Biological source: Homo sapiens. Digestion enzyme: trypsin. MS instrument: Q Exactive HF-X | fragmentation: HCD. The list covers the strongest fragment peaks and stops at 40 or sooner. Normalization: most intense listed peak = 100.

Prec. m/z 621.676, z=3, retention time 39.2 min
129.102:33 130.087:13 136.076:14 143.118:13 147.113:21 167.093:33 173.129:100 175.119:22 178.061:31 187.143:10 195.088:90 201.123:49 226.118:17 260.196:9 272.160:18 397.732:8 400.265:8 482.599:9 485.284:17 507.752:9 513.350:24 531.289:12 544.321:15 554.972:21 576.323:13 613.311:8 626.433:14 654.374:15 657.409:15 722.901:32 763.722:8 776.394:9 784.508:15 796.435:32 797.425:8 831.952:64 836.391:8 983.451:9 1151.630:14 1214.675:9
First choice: SLAFHRPPYHLLQQR
How sure: 0.99
Elemental formula: C86H131N27O20; Share of listed intensity explained: 51%; Cleavages seen: 9 of 14; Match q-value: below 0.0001; Taxon: Homo sapiens; Neutral mass: 1862.006 Da; Order not shown by the fragments: S1-L2, P7-Y9, L12-Q14
Interpreted peaks: 136.08 -> imm(Y), 173.13 -> a_2, 175.12 -> y_1, 201.12 -> b_2, 272.16 -> b_3, 397.73 -> y_6(2+), 531.29 -> y_12(3+), 544.32 -> y_4, 554.97 -> y_13(3+), 576.32 -> y_9(2+), 654.37 -> y_10(2+), 657.41 -> y_5, 722.90 -> y_11(2+), 796.44 -> y_12(2+), 831.95 -> y_13(2+), 1151.63 -> y_9
Probably co-isolated: GHPQADENLGHLGGASGTGTLLRPK (4+), giving 147.11 -> y_1, 195.09 -> b_2, 400.27 -> y_3, 513.35 -> y_4, 626.43 -> y_5, 784.51 -> y_7